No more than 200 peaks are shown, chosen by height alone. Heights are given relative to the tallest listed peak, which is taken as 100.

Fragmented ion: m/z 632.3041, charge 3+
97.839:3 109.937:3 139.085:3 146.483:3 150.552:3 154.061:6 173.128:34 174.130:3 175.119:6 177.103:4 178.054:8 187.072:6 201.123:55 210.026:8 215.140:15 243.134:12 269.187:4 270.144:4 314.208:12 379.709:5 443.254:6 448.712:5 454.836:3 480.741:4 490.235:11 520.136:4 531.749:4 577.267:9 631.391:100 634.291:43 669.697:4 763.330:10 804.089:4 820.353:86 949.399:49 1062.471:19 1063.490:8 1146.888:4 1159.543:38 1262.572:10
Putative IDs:
1. ALMTNPNKAM[+15.9949]ADWM[+15.9949]LR | tentative, 45%
2. ALM[+15.9949]TNPNKAM[+15.9949]ADWMLR | speculative, 35%
3. ALM[+15.9949]TNPNKAMADWM[+15.9949]LR | speculative, 10%
The fragments leave the site open.
Measured neutral mass: 1893.890 Da
What each peak is (top candidate): y1 = 175.119, y9++ = 577.267, y10++ = 634.291, b11 = 1159.543

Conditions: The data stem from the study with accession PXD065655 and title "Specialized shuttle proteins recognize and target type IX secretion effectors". This one is from Flavobacterium johnsoniae. The sample: strain: CJ1827 (streptomycin-resistant derivative of ATCC 17061); material: cell lysate; medium: Casitone Yeast Extract (CYE); extract: anti-GFP co-immunoprecipitation after DSSO cross-linking. The protease here was trypsin. Mass spectrometer used: Q Exactive Plus. Charge deconvolution was applied to those fragments whose charge was readable.